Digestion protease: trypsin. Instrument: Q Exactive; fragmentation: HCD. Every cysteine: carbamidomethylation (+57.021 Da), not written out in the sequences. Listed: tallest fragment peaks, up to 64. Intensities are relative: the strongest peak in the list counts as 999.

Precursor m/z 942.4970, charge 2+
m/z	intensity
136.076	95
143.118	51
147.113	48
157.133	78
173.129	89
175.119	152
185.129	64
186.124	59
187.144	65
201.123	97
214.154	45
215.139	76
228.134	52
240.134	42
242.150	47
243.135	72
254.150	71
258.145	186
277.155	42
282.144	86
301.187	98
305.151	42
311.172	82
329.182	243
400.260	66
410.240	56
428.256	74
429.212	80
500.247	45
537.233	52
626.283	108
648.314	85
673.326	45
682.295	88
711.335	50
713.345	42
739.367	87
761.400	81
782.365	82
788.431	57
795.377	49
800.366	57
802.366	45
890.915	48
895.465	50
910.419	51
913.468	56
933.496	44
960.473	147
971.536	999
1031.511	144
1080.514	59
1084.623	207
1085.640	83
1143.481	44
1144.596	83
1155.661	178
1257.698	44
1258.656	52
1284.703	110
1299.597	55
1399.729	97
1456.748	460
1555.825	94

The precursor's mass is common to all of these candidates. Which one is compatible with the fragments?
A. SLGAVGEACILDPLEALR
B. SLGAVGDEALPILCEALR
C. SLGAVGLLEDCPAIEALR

Answer: B
The b and y ions that match come to 8 for A, 15 for B and 8 for C.

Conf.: 99%
Peak identities: 971.54 y8 | 1456.75 y13 | 329.18 b4 | 1084.62 y9 | 258.15 b3 | 1155.66 y10 | 175.12 y1 | 1284.70 y11 | 301.19 a4 | 201.12 b2 | 1399.73 y12 | 1555.83 y14 | 173.13 a2 | 648.31 y5 | 311.17 b4-H2O | 782.37 b9-H2O | 761.40 y6 | 157.13 int. AL-CO | 428.26 b5 | 185.13 int. AL | 913.47 b10 | 410.24 b5-H2O | 228.13 int. GAV | 711.34 b8-H2O | 242.15 int. LGA | 933.50 parent-H2O 2+ | 240.13 b3-H2O